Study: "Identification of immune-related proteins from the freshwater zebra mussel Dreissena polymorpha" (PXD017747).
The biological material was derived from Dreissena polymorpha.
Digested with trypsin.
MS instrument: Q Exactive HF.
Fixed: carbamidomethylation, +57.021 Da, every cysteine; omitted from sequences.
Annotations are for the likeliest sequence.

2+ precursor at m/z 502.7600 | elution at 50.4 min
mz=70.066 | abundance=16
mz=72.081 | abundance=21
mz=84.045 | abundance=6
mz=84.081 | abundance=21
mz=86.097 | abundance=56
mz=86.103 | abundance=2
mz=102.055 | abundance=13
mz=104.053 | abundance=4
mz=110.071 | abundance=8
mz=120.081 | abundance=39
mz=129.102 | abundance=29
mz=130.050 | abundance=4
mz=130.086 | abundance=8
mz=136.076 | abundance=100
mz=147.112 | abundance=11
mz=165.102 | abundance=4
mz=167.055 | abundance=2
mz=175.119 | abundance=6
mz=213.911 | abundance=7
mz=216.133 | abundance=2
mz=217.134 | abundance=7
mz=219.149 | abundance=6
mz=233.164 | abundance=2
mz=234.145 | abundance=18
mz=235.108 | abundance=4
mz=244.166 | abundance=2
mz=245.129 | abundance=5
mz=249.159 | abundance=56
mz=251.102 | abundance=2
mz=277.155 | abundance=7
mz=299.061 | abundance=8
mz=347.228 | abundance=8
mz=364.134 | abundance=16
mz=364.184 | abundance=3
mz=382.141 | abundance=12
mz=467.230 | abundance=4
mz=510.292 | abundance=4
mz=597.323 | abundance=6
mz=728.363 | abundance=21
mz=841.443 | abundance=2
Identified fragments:
| m/z | ion |
|---|---|
| 147.112 | y1 +K |
| 234.145 | y2 +S |
| 347.228 | y3 +I |
| 510.292 | y4 +Y |
| 597.323 | y5 +S |
| 728.363 | y6 +M |
| 841.443 | y7 +I |
| 277.155 | b2 +YI |
| 129.102 | y1-H2O |
| 130.086 | y1-NH3 |
| 216.133 | y2-H2O |
| 249.159 | a2 |
| 245.129 | IM internal |
| 251.102 | SY internal |
| 364.134 | MSY-H2O internal |
| 364.184 | SYI internal |
| 382.141 | MSY internal |
| 84.081 | immonium K-NH3 |
| 86.097 | immonium L/I |
| 104.053 | immonium M |
| 136.076 | immonium Y |
Hits:
#1 YIMSYISK (prob. 0.99)
Modified residues: none
Elemental formula: C47H73N9O13S
Calculated monoisotopic mass: 1003.5049 Da
Share of listed intensity explained: 71%
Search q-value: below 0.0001
Protein's organism: Dreissena polymorpha
Precursor neutral mass: 1003.505 Da
Stretches of unproven order: none